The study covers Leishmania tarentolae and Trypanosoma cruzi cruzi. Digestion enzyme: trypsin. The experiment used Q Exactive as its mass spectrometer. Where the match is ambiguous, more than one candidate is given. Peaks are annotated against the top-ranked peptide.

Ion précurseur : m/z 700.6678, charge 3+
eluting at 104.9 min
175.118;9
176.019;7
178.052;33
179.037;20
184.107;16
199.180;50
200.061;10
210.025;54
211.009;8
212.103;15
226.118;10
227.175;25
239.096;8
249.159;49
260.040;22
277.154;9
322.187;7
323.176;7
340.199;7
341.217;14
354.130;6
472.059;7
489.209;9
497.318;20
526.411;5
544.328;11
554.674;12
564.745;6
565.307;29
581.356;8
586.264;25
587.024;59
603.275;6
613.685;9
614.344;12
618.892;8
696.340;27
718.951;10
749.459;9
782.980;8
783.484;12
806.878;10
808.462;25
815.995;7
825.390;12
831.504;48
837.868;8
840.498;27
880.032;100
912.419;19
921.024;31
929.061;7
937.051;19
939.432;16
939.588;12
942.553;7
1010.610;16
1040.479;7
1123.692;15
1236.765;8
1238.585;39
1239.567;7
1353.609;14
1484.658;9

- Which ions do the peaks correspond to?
  175.118 -> y1, 249.159 -> a2, 277.154 -> b2, 322.187 -> y2, 340.199 -> PNK internal, 489.209 -> NKMD internal, 565.307 -> y5, 586.264 -> PNKMD internal, 696.340 -> y6, 806.878 -> y14^2+, 825.390 -> y7, 912.419 -> y16^2+, 939.432 -> y8, 1040.479 -> y9, 1238.585 -> y11, 1353.609 -> y12, 1484.658 -> y13

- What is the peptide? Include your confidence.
  LYPNKMDPTTNEMGSVFR
Certainty: 0.99
Not ruled out: none

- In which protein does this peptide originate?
  Uncharacterized protein (ECC02_007459, A0A7J6Y072, Trypanosoma cruzi), residues 420 to 437; it is shared, with other genes numbering 4.

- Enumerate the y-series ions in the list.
  y1, y2, y5, y6, y7, y8, y9, y11, y12, y13, y14 and y16.

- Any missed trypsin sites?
  Cleavage was missed after K5, for a total of 1.